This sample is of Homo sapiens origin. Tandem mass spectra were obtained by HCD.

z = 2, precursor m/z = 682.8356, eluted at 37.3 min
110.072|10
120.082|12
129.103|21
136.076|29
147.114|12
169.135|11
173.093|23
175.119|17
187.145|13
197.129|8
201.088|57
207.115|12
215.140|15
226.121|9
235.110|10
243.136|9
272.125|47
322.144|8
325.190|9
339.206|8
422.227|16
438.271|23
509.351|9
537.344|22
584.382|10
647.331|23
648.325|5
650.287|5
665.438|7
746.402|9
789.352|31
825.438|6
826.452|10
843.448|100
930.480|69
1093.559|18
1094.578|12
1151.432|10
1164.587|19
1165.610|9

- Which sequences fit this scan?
  1. AEAYSPVANTWR | near certain

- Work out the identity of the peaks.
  {"y1": 175.12, "y5": 647.33, "y6": 746.40, "y7": 843.45, "y7(2+)": 422.23, "y8": 930.48, "y9": 1093.56, "y10": 1164.59, "b2": 201.09, "b3": 272.13, "y7-H2O": 825.44, "a2": 173.09, "int(PV-CO)": 169.14, "int(PV)": 197.13, "int(AY-CO)": 207.12, "int(AY)": 235.11, "int(AYS)": 322.14, "imm(Y)": 136.08}

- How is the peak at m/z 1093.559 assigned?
  Peak at m/z 1093.559, assigned y9: the last 9 residues (YSPVANTWR), charge 1+.

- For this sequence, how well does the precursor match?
  The calculated m/z comes out at 682.8333, for an error of +3.4 ppm.

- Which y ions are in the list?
  y1, y5, y6, y7, y8, y9 and y10.